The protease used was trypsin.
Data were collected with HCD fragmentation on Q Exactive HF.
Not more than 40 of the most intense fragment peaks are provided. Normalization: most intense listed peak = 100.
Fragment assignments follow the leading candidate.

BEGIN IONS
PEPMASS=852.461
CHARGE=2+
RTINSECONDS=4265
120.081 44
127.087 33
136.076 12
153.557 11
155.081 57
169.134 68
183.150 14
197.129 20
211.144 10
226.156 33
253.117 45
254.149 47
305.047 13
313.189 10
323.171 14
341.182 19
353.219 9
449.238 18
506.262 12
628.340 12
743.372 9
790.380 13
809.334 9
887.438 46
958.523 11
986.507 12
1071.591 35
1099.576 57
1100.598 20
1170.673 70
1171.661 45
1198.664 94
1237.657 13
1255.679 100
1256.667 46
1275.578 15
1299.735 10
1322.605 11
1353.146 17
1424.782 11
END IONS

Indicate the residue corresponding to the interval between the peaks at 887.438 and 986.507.
A residue mass of 99.068, that of valine (V), matches the observed gap of 99.069.

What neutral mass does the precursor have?
1702.907 Da, obtained as 2 × (m/z − 1.00728).

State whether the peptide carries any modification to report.
No, nothing to report.

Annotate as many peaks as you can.
120.081 → imm. F
127.087 → int GP-CO
155.081 → int GP
169.134 → int PV-CO
197.129 → int PV
253.117 → y2
254.149 → int VGP
341.182 → int GPVS
353.219 → int VGPV
449.238 → y4
506.262 → y5
628.340 → b12 2+
790.380 → b7
887.438 → b8
986.507 → b9
1071.591 → a10
1099.576 → b10
1171.661 → y11
1198.664 → b11
1237.657 → b12-H2O
1255.679 → b12
1299.735 → y12

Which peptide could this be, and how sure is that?
EAGFQTRPVLVGPVSF
Estimated confidence: high, 99%
Also possible: none close

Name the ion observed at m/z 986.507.
The m/z 986.507 peak is b9, meaning the first 9 residues (EAGFQTRPV), charge 1+.

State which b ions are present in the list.
b7, b8, b9, b10, b11 and b12.

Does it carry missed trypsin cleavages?
The peptide contains none.